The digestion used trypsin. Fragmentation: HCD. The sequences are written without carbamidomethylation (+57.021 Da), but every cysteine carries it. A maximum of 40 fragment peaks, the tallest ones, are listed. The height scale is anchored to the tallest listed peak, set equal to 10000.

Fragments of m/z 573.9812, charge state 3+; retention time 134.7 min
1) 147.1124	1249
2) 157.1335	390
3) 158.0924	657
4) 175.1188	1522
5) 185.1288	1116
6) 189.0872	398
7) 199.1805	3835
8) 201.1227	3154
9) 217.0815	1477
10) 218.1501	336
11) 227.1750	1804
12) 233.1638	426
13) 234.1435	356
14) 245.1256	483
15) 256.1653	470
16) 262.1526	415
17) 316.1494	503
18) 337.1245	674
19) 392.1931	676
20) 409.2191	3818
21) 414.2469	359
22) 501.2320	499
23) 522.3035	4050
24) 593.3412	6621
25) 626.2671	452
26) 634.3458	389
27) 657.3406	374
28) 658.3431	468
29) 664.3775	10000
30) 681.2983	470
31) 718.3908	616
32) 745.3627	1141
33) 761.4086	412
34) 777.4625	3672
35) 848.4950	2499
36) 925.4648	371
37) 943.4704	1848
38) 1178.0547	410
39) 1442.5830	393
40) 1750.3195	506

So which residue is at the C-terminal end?
R (arginine).

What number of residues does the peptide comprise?
16 residues long.

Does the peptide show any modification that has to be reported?
Modifications to report: none.

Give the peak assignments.
- internal-AL-CO, 157.13
- y1-NH3, 158.09
- y1, 175.12
- internal-AL, 185.13
- internal-SE-CO, 189.09
- a2, 199.18
- internal-LS, 201.12
- internal-SE, 217.08
- b2, 227.18
- y2-NH3, 245.13
- internal-ALA, 256.17
- y2, 262.15
- internal-SEV, 316.15
- y3-NH3, 392.19
- y3, 409.22
- y4, 522.30
- y5, 593.34
- b6, 657.34
- y6, 664.38
- y7, 777.46
- y8, 848.50
- b9-H2O, 925.46
- b9, 943.47

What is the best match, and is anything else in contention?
{"LLSEVDSQALAALFSR": 0.99}

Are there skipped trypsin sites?
The peptide contains none.

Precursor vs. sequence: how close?
Compared with the calculated m/z (573.9807), the error amounts to +0.9 ppm.